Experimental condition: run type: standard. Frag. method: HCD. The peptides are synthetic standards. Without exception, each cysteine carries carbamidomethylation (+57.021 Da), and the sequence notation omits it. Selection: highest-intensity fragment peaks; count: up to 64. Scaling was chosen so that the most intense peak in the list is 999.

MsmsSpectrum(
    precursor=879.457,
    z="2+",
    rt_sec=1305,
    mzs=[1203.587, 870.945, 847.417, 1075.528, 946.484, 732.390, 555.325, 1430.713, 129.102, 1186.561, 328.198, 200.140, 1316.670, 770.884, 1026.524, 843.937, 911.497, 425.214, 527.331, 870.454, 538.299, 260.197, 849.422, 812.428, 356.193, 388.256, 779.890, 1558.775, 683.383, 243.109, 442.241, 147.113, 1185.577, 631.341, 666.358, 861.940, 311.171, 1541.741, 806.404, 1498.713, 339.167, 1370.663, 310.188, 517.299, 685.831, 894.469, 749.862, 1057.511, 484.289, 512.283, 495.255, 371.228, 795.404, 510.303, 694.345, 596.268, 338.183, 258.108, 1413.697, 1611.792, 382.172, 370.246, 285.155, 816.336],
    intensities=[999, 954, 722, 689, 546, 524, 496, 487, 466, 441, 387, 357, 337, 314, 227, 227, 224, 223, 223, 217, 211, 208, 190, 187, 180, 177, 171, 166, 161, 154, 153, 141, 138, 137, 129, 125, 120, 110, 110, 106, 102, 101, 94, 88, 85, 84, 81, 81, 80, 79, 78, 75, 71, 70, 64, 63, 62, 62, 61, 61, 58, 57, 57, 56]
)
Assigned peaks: {"y1": 147.113, "y2": 260.197, "y3": 388.256, "y4": 517.299, "y5": 631.341, "y6": 732.390, "y7": 847.417, "y8": 946.484, "y9": 1075.528, "y10": 1203.587, "y11": 1316.670, "y12": 1430.713, "y13": 1558.775, "y13 2+": 779.890, "y14 2+": 843.937, "b2": 200.140, "b3": 328.198, "b4": 442.241, "b5": 555.325, "b6": 683.383, "b7": 812.428, "b8": 911.497, "b9": 1026.524, "b12": 1370.663, "b12 2+": 685.831, "b13": 1498.713, "b13 2+": 749.862, "b14": 1611.792, "b14 2+": 806.404, "y1-H2O": 129.102, "y3-H2O": 370.246, "y3-NH3": 371.228, "y9-H2O": 1057.511, "y10-H2O": 1185.577, "y10-NH3": 1186.561, "y12-NH3": 1413.697, "y13-NH3": 1541.741, "y13-H2O 2+": 770.884, "b3-H2O": 310.188, "b3-NH3": 311.171, "b4-NH3": 425.214, "b5-NH3": 538.299, "b6-NH3": 666.358, "b7-NH3": 795.404, "b8-NH3": 894.469, "a5": 527.331, "precursor-H2O 2+": 870.454, "precursor-NH3 2+": 870.945, "int QN": 243.109, "int QE": 258.108, "int QNI": 356.193, "int KQNI": 484.289}
Leading candidate: AKQNIQEVDTNEQLK
Est. probability: 0.99
Mods: none | Formula: C73H124N22O28 | Bond coverage: 14 of 14 | Order taken from the database: none